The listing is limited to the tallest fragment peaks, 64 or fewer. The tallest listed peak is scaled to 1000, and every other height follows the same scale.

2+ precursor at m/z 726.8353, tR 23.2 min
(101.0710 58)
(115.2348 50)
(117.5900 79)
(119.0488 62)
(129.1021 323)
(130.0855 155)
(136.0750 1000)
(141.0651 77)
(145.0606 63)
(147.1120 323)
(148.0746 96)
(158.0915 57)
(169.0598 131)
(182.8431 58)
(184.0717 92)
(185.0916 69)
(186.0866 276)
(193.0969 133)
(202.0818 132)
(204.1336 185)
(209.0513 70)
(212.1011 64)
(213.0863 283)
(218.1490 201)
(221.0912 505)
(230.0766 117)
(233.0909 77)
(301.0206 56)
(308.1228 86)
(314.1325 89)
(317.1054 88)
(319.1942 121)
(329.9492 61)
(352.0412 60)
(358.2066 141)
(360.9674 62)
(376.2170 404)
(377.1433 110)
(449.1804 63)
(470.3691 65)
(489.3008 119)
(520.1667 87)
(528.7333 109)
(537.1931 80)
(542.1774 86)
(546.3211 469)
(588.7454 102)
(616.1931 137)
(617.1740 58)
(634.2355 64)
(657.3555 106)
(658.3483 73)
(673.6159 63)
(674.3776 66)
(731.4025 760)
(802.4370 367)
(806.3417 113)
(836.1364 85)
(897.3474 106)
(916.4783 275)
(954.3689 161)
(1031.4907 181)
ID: YGSNDNAGQGLGTAK
Est. probability: 99%
Formula: C59H93N19O24 | Monoisotopic mass: 1451.6641 Da | Bond coverage: 12 of 14 | Organism: Nitrospira moscoviensis
Marked peaks: {"101.0710": "imm. Q", "129.1021": "y1-H2O", "130.0855": "y1-NH3", "136.0750": "imm. Y", "145.0606": "internal-GS", "147.1120": "y1", "158.0915": "internal-NA-CO", "184.0717": "internal-SN-H2O", "186.0866": "internal-NA", "193.0969": "a2", "202.0818": "internal-SN", "218.1490": "y2", "221.0912": "b2", "230.0766": "internal-ND", "308.1228": "b3", "317.1054": "internal-SND", "319.1942": "y3", "358.2066": "y4-H2O", "376.2170": "y4", "489.3008": "y5", "520.1667": "b5-NH3", "537.1931": "b5", "546.3211": "y6", "657.3555": "y7-NH3", "674.3776": "y7", "731.4025": "y8", "802.4370": "y9", "916.4783": "y10"}

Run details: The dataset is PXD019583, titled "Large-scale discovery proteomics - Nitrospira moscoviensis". Sample from Nitrospira moscoviensis. Conditions of this sample: run type: fraction series; strain: M-1; genome: NZ_CP011801.1; material: cells; medium: NOB mineral salts medium with nitrite; setting: membrane bioreactor, steady state; extract: soluble protein fraction, high pH reversed-phase fractionated; fraction: high pH fraction 2. Proteolytic enzyme: trypsin. The peptides were measured on Q Exactive.